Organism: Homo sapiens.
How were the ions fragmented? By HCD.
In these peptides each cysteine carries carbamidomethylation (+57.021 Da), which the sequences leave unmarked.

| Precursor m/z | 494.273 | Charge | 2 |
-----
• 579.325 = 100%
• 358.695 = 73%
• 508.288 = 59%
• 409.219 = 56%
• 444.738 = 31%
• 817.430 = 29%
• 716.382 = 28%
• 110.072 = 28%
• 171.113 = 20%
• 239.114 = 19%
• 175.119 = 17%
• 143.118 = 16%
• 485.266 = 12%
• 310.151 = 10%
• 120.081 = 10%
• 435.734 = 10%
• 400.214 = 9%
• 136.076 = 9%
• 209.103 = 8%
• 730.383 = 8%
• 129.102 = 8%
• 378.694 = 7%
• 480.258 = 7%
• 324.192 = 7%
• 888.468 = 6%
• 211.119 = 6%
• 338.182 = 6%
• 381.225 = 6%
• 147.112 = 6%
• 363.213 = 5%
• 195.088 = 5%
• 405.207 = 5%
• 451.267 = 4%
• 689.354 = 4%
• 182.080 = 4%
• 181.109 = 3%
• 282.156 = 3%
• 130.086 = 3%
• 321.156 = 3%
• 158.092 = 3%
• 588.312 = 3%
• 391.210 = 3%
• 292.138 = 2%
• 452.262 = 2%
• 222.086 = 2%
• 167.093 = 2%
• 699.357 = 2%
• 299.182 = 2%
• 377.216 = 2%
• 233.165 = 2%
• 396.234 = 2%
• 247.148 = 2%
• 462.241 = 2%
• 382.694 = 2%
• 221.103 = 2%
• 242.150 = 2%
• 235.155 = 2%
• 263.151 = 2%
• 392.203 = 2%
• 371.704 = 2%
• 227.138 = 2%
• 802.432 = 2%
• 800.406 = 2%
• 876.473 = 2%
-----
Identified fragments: 175.119 is y1+ +R | 338.182 is y2+ +Y | 451.267 is y3+ +L | 508.288 is y4+ +G | 579.325 is y5+ +A | 716.382 is y6+ +H | 358.695 is y6++ | 817.430 is y7+ +T | 888.468 is y8+ +A | 444.738 is y8++ | 171.113 is b2+ +VA | 409.219 is b4+ +TH | 480.258 is b5+ +A | 158.092 is y1-NH3+ | 321.156 is y2-NH3+ | 699.357 is y6-NH3+ | 800.406 is y7-NH3+ | 400.214 is y7-H2O++ | 435.734 is y8-H2O++ | 391.210 is b4-H2O+ | 462.241 is b5-H2O+ | 143.118 is a2+ | 381.225 is a4+ | 452.262 is a5+ | 485.266 is p-H2O++ | 181.109 is HA-CO internal | 209.103 is HA internal | 211.119 is TH-CO internal | 221.103 is TH-H2O internal | 239.114 is TH internal | 242.150 is AGL internal | 292.138 is ATH-H2O internal | 310.151 is ATH internal | 110.072 is H immonium | 136.076 is Y immonium
Top candidate: VATHAGLYR
P(correct): 99%
Molecular formula: C44H70N14O12
Calculated mass: 986.5298 Da
Matched intensity: 85%
Bond coverage: 8 of 8
Protein's organism: Homo sapiens
Precursor neutral mass: 986.531 Da